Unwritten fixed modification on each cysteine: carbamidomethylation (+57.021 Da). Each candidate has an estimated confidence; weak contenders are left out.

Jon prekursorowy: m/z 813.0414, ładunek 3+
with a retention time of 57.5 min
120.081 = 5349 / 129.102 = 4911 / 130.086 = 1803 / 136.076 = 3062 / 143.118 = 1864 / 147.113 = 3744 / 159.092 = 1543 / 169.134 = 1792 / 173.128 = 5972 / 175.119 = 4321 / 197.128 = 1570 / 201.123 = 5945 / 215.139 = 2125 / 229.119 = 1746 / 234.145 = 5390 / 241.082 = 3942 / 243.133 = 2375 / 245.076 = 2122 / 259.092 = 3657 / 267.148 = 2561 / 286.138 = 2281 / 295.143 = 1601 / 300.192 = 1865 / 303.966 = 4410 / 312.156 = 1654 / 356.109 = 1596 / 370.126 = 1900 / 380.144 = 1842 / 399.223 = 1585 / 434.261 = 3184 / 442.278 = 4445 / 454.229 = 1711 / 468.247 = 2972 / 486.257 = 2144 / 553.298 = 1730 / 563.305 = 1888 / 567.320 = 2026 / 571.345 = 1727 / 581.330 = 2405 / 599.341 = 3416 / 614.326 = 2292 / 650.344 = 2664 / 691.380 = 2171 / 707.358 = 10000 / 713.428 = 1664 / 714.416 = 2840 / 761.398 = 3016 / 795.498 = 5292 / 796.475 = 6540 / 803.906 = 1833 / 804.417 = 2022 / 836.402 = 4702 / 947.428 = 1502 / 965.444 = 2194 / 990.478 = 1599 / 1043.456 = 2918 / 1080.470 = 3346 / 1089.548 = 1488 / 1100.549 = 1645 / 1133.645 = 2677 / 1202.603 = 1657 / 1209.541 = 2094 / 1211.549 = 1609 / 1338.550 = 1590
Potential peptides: {"SIVEGIIEEEEEDEEGSESISK": "almost certain"}
Formula: C100H161N23O47 | Precursor mass error: +4.4 ppm | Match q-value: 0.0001 | Species: Homo sapiens | Residues the ladder does not order: S1-I2, E4-G5, I7-E10, G16-S17, S19-I20
Peak assignments: y7 707.36, a2 173.13, b2 201.12, y2 234.15, y1-18 129.10, y8 836.40, y1 147.11, b6 599.34, y10 1080.47, y4 434.26, b5-18 468.25, b6-18 581.33, internal VEG 286.14, y9 965.44, b5 486.26, y5 563.31, b3 300.19, y1-17 130.09, a6 571.35, y12 1338.55, internal IVEG 399.22, y9-18 947.43

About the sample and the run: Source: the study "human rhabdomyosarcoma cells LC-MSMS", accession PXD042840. Source organism: Homo sapiens. The study asks how the traditional medicine Pien Tze Huang (PZH) inhibits enterovirus A71 replication. Human rhabdomyosarcoma (RD) cells infected with EV-A71 were treated with PZH or PBS for 24 h, and whole-cell proteomes were compared by label-free quantitative proteomics. The sample: run type: blank. Digest: trypsin. Spectra were acquired by HCD fragmentation; the instrument was Q Exactive HF.